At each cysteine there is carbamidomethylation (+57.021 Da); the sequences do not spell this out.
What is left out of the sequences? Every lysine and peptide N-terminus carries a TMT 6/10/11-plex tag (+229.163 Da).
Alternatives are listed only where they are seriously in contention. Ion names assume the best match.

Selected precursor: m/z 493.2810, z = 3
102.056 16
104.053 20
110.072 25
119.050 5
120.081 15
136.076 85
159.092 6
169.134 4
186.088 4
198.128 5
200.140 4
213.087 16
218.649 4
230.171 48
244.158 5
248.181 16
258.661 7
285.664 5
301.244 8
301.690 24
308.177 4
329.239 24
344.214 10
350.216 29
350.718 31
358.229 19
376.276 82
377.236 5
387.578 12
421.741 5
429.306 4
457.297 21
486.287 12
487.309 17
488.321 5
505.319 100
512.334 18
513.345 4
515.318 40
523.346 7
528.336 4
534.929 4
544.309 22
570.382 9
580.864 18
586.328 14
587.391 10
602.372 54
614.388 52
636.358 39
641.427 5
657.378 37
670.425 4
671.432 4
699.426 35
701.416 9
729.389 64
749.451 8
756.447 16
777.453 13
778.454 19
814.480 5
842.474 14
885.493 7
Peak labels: 376.276 y1 | 505.319 y2 | 636.358 y3 | 749.451 y4 | 358.229 b1 | 544.309 b2 | 729.389 b4 | 842.474 b5 | 487.309 y2-H2O | 244.158 y2-H2O²⁺ | 814.480 a5 | 102.056 E immonium | 104.053 M immonium | 159.092 W immonium | 230.171 tag ion
Ranked matches:
#1 QWANLMEK: 99%
Calculated mass: 1476.8165 Da
Share of listed intensity explained: 37%
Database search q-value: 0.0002
Residues the ladder does not order: A3-N4
Looks chimeric with: VWVYPPEK [z=3] - 515.318 b2 | 602.372 y3 | 614.388 b3 | 699.426 y4 | 777.453 b4

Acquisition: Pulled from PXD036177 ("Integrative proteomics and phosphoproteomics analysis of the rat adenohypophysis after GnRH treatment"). The sample is from Rattus norvegicus. Sample details: material: adenohypophysis; multiplexed conditions: negative control and GnRH (gonadorelin) treated. Enzyme used for proteolysis: trypsin. MS/MS on Q Exactive HF, fragmentation by HCD.